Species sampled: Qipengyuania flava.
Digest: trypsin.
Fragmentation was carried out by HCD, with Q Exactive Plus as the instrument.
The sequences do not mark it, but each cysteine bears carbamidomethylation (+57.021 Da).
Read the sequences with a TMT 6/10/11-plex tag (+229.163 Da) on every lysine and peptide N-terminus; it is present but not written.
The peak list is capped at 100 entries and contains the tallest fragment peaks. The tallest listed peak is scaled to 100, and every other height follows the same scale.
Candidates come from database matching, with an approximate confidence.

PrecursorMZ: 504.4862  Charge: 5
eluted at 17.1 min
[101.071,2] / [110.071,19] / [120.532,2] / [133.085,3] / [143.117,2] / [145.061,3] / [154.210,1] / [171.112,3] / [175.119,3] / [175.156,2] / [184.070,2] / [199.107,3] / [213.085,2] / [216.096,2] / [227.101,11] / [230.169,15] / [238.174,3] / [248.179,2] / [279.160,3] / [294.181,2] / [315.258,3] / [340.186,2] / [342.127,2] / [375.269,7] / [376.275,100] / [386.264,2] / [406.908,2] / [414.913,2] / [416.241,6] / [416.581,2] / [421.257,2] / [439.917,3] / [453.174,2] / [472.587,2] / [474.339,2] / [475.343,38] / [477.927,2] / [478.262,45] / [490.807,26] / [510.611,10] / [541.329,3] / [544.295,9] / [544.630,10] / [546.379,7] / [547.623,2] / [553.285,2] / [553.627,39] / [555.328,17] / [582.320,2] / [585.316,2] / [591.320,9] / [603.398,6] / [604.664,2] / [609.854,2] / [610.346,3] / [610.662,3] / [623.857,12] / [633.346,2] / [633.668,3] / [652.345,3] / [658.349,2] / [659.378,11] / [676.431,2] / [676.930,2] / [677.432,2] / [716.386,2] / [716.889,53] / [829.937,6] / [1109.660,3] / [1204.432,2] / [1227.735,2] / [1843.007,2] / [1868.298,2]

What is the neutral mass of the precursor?
Result 2517.395 Da; calc: (m/z − 1.00728) × 5.

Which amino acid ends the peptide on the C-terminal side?
K (lysine).

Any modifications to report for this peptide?
No, nothing to report.

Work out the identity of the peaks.
y1 376.275
y2 475.343
y2^2 238.174
y3 546.379
y4 603.398
b7^2 490.807
b8 1109.660
b8^2 555.328
b9^2 623.857
b9^3 416.241
b10^2 659.378
b10^3 439.917
b11^2 716.889
b11^3 478.262
b12^3 510.611
b13^2 829.937
b13^3 553.627
b14^3 591.320
b17^3 658.349
int. VA-28 143.117
int. GS 145.061
int. VA 171.112
int. PE-28 199.107
int. DP 213.085
int. SGA 216.096
int. PE 227.101
int. PEL 340.186
int. DPE 342.127
int. ADEH 453.174
H immonium 110.071
cleaved tag 230.169

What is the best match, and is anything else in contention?
RVPIVADEHADPELGSGAVK - very high, 99%

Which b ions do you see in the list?
b7, b8, b9, b10, b11, b12, b13, b14 and b17.